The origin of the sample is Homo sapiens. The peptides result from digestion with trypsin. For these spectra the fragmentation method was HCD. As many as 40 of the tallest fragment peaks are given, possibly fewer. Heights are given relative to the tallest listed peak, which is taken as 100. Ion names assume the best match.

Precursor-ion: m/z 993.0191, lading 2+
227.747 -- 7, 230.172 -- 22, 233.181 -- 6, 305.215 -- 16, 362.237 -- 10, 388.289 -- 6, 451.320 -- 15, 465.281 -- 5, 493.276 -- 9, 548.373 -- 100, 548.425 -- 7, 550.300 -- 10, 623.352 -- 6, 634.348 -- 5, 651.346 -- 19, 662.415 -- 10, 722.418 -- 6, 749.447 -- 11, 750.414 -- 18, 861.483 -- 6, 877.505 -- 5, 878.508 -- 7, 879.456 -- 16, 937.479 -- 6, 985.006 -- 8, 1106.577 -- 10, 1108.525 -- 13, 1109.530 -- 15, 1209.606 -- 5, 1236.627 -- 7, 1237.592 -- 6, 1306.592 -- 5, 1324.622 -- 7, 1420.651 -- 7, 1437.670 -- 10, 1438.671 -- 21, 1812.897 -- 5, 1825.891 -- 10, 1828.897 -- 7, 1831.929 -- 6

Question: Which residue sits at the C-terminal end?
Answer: Residue: lysine (K).

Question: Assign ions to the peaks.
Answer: 305.215 [intact tag], 362.237 [b1], 451.320 [y1], 465.281 [a2], 493.276 [b2], 548.373 [y2], 550.300 [b3], 623.352 [a4], 651.346 [b4], 662.415 [y3], 722.418 [a5], 749.447 [y4], 750.414 [b5], 877.505 [y5], 879.456 [b6], 1106.577 [y8], 1108.525 [b9], 1109.530 [b9 isotope], 1306.592 [b11-NH3], 1437.670 [b12]

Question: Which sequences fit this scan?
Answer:
1. [TMTpro]-GMGTVEGGDQSNPK[TMTpro] | confident, 99%